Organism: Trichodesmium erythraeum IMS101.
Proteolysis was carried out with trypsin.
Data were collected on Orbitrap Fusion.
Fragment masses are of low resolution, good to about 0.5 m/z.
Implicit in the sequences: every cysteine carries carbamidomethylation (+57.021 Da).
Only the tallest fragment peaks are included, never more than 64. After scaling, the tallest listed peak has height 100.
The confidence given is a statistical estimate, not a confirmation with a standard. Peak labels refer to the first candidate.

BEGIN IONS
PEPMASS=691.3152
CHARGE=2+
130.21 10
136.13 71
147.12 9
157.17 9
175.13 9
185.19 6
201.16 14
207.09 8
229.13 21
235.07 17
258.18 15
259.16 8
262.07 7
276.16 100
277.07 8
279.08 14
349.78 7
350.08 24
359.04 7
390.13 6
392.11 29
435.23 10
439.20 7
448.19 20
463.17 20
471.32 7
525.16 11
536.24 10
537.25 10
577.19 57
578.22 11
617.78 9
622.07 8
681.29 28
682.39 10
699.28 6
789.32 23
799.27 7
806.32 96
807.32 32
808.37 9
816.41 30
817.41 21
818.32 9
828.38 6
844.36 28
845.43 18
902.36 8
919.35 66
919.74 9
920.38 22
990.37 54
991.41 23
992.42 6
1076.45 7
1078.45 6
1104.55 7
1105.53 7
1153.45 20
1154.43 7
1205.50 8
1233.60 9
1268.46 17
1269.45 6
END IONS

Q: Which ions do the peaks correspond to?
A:
y1	175.13
y2	276.16
y4	448.19
y5	577.19
y7	806.32
y8	919.35
y9	990.37
y10	1153.45
y11	1268.46
b2	229.13
b3	392.11
b4	463.17
b9	991.41
y2-H2O	258.18
y7-NH3	789.32
y8-NH3	902.36
a2	201.16
a4	435.23
a10	1078.45
imm Y	136.13
y5 M+1	578.22
y7 M+1	807.32
b9 M+1	992.42
y10 M+1	1154.43
y11 M+1	1269.45

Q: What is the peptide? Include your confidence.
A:
#1 IDYAINDEGDTR [99%]

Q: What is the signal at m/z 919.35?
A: m/z 919.35 is assigned as y8, that is, the last 8 residues (INDEGDTR), charge 1+.

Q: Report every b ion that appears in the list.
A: b2, b3, b4 and b9.

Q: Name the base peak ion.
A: Peak at m/z 276.16, assigned y2: the last 2 residues (TR), charge 1+.

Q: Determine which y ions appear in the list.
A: y1, y2, y4, y5, y7, y8, y9, y10 and y11.